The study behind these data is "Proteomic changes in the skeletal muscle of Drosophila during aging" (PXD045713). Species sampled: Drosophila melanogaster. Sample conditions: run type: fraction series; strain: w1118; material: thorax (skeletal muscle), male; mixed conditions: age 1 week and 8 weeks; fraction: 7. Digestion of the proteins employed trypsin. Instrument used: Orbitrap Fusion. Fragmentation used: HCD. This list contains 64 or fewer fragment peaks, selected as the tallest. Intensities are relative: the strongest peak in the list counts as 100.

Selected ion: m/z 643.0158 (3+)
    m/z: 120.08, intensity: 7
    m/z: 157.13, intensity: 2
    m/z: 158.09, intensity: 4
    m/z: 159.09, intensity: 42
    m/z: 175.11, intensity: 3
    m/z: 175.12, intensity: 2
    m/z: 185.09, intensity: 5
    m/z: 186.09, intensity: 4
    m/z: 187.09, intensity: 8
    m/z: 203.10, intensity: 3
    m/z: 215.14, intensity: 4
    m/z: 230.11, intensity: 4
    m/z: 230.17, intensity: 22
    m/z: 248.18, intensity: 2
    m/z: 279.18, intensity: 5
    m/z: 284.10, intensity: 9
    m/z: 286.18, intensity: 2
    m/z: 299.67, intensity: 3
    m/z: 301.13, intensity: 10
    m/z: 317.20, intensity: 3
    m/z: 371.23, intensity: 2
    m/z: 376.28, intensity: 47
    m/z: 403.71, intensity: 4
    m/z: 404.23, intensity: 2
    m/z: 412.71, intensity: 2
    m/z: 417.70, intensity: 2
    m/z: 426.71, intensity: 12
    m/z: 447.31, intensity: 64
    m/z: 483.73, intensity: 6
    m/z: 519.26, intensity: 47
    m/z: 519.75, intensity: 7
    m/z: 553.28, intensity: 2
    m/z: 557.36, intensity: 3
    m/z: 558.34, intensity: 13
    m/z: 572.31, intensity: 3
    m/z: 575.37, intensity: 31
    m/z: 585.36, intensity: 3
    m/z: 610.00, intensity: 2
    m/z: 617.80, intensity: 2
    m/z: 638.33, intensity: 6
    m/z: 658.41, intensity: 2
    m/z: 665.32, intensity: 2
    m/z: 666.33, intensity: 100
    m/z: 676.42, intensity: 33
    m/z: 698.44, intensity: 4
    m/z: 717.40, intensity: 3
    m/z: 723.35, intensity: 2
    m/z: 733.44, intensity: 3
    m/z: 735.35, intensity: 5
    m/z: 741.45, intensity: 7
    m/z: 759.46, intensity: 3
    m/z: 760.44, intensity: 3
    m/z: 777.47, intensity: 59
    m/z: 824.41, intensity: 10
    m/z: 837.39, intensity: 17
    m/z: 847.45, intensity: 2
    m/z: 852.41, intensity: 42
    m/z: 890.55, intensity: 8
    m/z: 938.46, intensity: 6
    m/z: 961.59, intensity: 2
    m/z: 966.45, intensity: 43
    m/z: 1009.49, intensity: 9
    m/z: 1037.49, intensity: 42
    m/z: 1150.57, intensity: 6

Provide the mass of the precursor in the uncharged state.
By the relation M = (m/z − 1.00728) × 3, M is 1926.026 Da.

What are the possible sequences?
- [TMT6plex]-SSDFWNAITTQAK[TMT6plex], secure

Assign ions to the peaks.
- imm. F, 120.08
- int. NA-CO, 158.09
- imm. W, 159.09
- int. TT-CO, 175.11
- int. TT-H2O, 185.09
- int. NA, 186.09
- int. TT, 203.10
- int. IT, 215.14
- int. TQ, 230.11
- whole tag, 230.17
- int. AIT, 286.18
- int. WN, 301.13
- b1, 317.20
- y1, 376.28
- b2, 404.23
- y2, 447.31
- b3, 519.26
- y3-H2O, 557.36
- y3-NH3, 558.34
- y3, 575.37
- a4, 638.33
- y4-H2O, 658.41
- b4, 666.33
- y4, 676.42
- y5-H2O, 759.46
- y5-NH3, 760.44
- y5, 777.47
- a5, 824.41
- b5, 852.41
- y6, 890.55
- a6, 938.46
- y7, 961.59
- b6, 966.45
- a7, 1009.49
- b7, 1037.49
- b8, 1150.57

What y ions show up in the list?
y1, y2, y3, y4, y5, y6 and y7.